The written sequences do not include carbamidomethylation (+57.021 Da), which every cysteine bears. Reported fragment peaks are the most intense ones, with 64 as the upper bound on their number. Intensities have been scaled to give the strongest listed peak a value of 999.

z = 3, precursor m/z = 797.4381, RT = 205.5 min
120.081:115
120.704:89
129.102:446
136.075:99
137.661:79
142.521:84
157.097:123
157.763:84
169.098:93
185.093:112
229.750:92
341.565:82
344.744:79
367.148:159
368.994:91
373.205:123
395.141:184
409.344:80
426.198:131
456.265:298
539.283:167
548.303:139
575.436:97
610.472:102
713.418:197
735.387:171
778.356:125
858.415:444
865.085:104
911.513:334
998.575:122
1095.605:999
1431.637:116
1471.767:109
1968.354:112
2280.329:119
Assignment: ADPAALMASLQLLPSPTPNLEIK
Est. probability: 60%
Neutral mass: 2389.292 Da
Assignments: 129.102 -> y1-H2O | 426.198 -> b5 | 456.265 -> y8^2 | 539.283 -> b6 | 548.303 -> y10^2 | 713.418 -> y6 | 911.513 -> y8 | 1095.605 -> y10

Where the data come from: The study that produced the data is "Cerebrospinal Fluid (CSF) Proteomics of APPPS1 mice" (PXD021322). The sample material stems from Mus musculus. The sample: material: cerebrospinal fluid; time: adult. Proteolysis: trypsin. Mass spectrometer Q Exactive, fragmentation HCD.